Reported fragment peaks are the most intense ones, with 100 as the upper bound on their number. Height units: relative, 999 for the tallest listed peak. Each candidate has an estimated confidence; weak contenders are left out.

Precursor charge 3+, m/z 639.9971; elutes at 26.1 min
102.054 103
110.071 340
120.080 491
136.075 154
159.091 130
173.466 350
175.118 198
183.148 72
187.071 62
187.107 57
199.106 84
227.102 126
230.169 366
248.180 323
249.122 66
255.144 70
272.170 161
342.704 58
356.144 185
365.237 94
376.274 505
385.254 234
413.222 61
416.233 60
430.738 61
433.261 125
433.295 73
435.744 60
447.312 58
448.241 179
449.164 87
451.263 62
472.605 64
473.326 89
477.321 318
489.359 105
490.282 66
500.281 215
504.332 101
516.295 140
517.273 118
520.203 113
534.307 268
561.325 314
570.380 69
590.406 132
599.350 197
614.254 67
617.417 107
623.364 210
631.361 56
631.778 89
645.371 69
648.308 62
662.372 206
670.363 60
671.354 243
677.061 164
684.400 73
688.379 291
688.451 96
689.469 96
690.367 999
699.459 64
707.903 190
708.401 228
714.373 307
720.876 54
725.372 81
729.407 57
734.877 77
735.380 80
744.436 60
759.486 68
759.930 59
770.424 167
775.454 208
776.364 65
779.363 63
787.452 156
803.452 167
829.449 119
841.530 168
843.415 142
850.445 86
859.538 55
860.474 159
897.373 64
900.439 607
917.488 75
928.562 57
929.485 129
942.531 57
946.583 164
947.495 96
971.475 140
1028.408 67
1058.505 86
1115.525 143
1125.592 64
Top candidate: (tmt)-SMIELGSAGEDVDLPR (almost certain)
Molecular formula: C78[13C]4H137N20[15N]O29S
Mass error: -1.1 ppm
Backbone bonds with an ion: 14 of 15
From protein: Protein kinase domain-containing protein (CTHT_0023500, G0S4T9)
Position in protein: 285-300
Organism: Chaetomium thermophilum
Specificity: one end was not made by the enzyme
Peak labels: 102.054 = imm E, 175.118 = y_1, 230.169 = cleaved tag, 255.144 = y_2-NH3, 272.170 = y_2, 385.254 = y_3, 448.241 = b_2, 500.281 = y_4, 561.325 = b_3, 599.350 = y_5, 662.372 = a_4, 690.367 = b_4, 714.373 = y_6, 775.454 = a_5, 803.452 = b_5, 843.415 = y_7, 860.474 = b_6, 900.439 = y_8, 929.485 = b_7-H2O, 947.495 = b_7, 971.475 = y_9, 1058.505 = y_10, 1115.525 = y_11

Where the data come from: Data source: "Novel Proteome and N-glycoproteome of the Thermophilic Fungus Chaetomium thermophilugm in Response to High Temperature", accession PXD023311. The sample is from Thermochaetoides thermophila. Experimental condition: strain: CGMCC 3.17990; material: mycelium; medium: CCM medium; time: 3 days growth; temperature: 30, 50 and 55 °C mixed in one TMT set; fraction: 6. The proteins were cleaved with trypsin. The spectra come from Q Exactive Plus, and fragmentation was by HCD.